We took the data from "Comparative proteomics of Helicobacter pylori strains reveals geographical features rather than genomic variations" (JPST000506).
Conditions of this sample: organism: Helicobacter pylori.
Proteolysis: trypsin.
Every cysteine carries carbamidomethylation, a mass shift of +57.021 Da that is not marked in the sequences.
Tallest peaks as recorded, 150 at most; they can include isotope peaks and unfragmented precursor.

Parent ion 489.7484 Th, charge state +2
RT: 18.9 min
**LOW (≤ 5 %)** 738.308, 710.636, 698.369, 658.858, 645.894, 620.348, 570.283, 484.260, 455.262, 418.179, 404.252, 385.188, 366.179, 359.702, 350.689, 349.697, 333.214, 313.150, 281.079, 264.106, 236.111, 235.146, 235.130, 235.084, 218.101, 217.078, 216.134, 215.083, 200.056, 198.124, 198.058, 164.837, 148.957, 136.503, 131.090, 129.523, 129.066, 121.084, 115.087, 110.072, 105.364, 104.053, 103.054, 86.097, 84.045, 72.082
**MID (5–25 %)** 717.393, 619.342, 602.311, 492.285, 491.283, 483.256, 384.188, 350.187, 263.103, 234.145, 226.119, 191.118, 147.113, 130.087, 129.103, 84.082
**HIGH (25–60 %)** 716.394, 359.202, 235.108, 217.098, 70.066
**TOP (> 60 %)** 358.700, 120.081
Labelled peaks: [(147.113, "y1 +K"), (234.145, "y2 +S"), (333.214, "y3 +V"), (404.252, "y4 +A"), (619.342, "y6 +QS"), (716.394, "y7 +P"), (358.700, "y7²⁺"), (263.103, "b2 +FD"), (129.103, "y1-H2O"), (130.087, "y1-NH3"), (216.134, "y2-H2O"), (602.311, "y6-NH3"), (349.697, "y7-H2O²⁺"), (350.187, "y7-NH3²⁺"), (235.108, "a2"), (198.124, "internal-PQ-CO"), (226.119, "internal-PQ"), (313.150, "internal-PQS"), (384.188, "internal-PQSA"), (483.256, "internal-PQSAV"), (70.066, "imm(P)"), (72.082, "imm(V)"), (84.045, "imm(Q-NH3)"), (84.082, "imm(K-NH3)"), (120.081, "imm(F)"), (121.084, "imm(F) M+1"), (131.090, "y1-NH3 M+1"), (236.111, "a2 M+1"), (264.106, "b2 M+1"), (350.689, "y7-NH3²⁺ M+1"), (359.202, "y7²⁺ M+1"), (359.702, "y7²⁺ M+2"), (385.188, "internal-PQSA M+1"), (484.260, "internal-PQSAV M+1"), (620.348, "y6 M+1"), (717.393, "y7 M+1")]
Putative IDs: {"FDPQSAVSK": "secure"}
Modified residues: none | Mass error: +0.4 ppm | Intensity explained: 80% | Cleavages seen: 6 of 8 | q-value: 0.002 | Source protein: Fumarate reductase iron-sulfur subunit (frdB, O06914) | Location: 15-23 | Taxon: Helicobacter pylori | Observed mass: 977.482 Da | Stretches of unproven order: F1-D2, Q4-S5